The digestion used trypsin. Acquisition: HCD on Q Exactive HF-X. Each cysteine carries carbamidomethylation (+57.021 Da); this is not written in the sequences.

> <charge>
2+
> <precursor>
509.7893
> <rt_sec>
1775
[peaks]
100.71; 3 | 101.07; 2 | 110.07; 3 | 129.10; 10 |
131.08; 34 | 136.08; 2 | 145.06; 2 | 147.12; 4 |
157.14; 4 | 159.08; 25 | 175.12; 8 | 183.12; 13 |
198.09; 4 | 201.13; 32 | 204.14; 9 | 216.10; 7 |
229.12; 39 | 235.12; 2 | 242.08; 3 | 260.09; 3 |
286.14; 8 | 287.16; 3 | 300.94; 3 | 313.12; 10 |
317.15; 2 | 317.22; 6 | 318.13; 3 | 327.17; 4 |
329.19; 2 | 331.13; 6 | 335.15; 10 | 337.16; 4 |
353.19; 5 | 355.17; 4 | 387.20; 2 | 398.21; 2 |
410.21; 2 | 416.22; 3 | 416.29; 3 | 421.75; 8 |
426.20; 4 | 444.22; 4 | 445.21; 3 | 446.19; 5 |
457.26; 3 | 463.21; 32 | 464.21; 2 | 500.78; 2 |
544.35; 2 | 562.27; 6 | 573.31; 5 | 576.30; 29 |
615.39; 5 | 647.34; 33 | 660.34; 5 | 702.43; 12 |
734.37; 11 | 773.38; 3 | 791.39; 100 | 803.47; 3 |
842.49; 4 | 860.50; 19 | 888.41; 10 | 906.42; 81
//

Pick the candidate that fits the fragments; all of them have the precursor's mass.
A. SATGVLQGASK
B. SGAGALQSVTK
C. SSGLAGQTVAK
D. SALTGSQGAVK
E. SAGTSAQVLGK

Option E. Count of matched b and y ions: 6 for A, 4 for B, 3 for C, 5 for D and 12 for E.

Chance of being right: 99%
Ions assigned: 101.07 Imm-Q; 129.10 y(1)-H2O; 131.08 a(2); 147.12 y(1); 159.08 b(2); 198.09 b(3)-H2O; 204.14 y(2); 216.10 b(3); 317.15 b(4); 317.22 y(3); 416.29 y(4); 421.75 y(9)-H2O 2+; 457.26 y(10)-H2O 2+; 500.78 parent-H2O 2+; 544.35 y(5); 615.39 y(6); 702.43 y(7); 803.47 y(8); 842.49 y(9)-H2O; 860.50 y(9)